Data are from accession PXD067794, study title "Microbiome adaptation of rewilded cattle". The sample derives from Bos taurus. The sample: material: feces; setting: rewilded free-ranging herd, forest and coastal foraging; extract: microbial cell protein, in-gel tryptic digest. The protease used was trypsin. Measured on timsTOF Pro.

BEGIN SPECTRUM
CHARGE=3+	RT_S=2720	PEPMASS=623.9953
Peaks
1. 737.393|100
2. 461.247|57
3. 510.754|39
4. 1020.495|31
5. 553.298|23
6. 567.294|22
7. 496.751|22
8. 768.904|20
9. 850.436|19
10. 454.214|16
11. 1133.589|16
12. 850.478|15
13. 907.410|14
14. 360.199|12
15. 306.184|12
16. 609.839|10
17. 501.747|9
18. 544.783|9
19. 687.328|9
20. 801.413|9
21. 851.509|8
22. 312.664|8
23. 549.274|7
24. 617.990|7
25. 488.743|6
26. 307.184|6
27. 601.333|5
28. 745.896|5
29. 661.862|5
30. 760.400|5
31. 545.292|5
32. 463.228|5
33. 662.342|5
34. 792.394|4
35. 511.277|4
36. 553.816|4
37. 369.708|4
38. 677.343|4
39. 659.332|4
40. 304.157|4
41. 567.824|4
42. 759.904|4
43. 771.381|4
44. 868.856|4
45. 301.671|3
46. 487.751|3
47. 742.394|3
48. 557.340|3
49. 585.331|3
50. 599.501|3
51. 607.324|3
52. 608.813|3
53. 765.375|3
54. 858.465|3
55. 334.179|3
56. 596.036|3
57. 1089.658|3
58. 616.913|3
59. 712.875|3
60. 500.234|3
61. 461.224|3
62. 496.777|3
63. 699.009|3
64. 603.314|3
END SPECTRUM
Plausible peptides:
- [Carbamidomethyl]-LYNTKDDLLLYTNAR, 0.80
Measured neutral mass: 1868.964 Da
Marked peaks: 306.184 a(2), 312.664 y(5)++, 334.179 b(2), 360.199 y(3), 454.214 b(7)++, 461.247 y(4), 501.747 b(8)-H2O++, 510.754 b(8)++, 549.274 b(4), 567.294 b(9)++, 617.990 precursor-H2O+++, 737.393 y(6), 759.904 y(13)-H2O++, 760.400 y(13)-NH3++, 768.904 y(13)++, 792.394 b(6), 850.436 y(14)++, 850.478 y(7), 907.410 b(7), 1020.495 b(8), 1133.589 b(9)